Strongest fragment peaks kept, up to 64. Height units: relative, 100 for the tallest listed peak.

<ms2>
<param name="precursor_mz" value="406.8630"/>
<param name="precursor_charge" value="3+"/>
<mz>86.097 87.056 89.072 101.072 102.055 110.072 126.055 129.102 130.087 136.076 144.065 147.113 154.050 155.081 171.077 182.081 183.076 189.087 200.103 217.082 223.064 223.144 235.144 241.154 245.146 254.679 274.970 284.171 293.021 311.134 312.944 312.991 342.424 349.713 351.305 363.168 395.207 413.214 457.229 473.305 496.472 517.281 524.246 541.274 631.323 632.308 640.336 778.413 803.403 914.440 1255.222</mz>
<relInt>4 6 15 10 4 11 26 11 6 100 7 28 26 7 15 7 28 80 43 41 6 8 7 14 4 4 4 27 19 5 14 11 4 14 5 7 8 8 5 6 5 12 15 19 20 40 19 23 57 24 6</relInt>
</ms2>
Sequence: SEAQYVQEHK
ID confidence: 99%
Also possible: none close
Modifications: none
Chemical formula: C52H79N15O19
Calculated monoisotopic mass: 1217.5677 Da
Matched intensity: 58%
Bonds covered: 7 of 9
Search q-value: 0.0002
Protein match: DUF4468 domain-containing protein (SAMN05444388_101838, A0A1M5HF90)
Assignments: 147.11 = y1 | 284.17 = y2 | 413.21 = y3 | 541.27 = y4 | 640.34 = y5 | 803.40 = y6 | 217.08 = b2 | 129.10 = y1-H2O | 130.09 = y1-NH3 | 395.21 = y3-H2O | 524.25 = y4-NH3 | 914.44 = y7-NH3 | 457.23 = y7-H2O++ | 189.09 = a2 | 200.10 = AQ internal | 363.17 = AQY internal | 101.07 = imm Q | 102.06 = imm E | 110.07 = imm H | 136.08 = imm Y

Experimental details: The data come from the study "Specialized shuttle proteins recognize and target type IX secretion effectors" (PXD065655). The sample was obtained from Flavobacterium johnsoniae. The digest was prepared with trypsin. Which instrument? Q Exactive Plus. Peaks come from MaxQuant's processed lists, in which most multiply charged fragments are given as 1+.